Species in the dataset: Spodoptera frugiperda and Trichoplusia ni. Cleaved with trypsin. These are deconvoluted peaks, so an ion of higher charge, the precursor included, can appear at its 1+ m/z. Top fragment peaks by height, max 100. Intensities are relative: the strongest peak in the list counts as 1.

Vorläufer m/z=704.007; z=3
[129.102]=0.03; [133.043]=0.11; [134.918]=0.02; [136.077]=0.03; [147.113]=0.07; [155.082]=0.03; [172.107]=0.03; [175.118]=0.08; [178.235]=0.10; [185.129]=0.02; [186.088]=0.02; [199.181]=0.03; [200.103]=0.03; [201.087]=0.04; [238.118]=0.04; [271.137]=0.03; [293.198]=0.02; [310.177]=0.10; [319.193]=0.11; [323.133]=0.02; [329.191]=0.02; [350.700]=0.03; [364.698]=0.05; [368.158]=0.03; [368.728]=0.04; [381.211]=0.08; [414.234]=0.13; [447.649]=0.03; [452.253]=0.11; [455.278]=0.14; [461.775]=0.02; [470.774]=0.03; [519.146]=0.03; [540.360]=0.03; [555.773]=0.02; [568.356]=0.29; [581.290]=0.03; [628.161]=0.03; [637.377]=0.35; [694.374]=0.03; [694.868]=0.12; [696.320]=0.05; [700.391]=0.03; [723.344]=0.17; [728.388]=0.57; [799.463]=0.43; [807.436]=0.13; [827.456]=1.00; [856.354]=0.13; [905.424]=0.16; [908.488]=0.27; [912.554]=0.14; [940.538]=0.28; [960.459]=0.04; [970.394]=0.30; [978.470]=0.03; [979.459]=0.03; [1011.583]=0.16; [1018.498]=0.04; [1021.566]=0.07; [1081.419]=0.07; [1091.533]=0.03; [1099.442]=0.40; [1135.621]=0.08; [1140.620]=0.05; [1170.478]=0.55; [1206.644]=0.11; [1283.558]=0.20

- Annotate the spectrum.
  - 827.456: b7
- 728.388: b6
- 1170.478: y10
- 799.463: a7
- 1099.442: y9
- 970.394: y8
- 568.356: b5
- 940.538: b8
- 1283.558: y11
- 1011.583: b9
- 455.278: b4
- 414.234: b7++
- 856.354: y7
- 452.253: y4
- 133.043: immonium C(cam)
- 310.177: y2
- 381.211: y3
- 147.113: y1
- 1081.419: y9-H2O
- 364.698: b6++
- 1140.620: b10
- 696.320: y6
- 201.087: internal AE
- 470.774: b8++
- 200.103: internal QA
- 581.290: y5
- 129.102: y1-H2O
- 136.077: immonium Y
- 172.107: internal QA-CO
- 700.391: a6
- 540.360: a5
- 461.775: b8-H2O++
- 185.129: internal LA

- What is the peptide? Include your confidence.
  RQAVLC[+57.0215]VLAENC[+57.0215]DEAAYK
Confidence: 99%
Competing matches: -

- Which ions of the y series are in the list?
  y1, y2, y3, y4, y5, y6, y7, y8, y9, y10 and y11.

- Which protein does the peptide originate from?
  40S ribosomal protein S12 (SFRICE_002296, A0A2H1WRS6, Spodoptera frugiperda), residues 71 to 88 (not unique: other genes encoding it, 2).

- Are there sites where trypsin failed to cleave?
  Cleavage was missed after R1, for a total of 1.

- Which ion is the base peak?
  The annotation at m/z 827.456 is b7, which stands for the first 7 residues (RQAVLCV), charge 1+.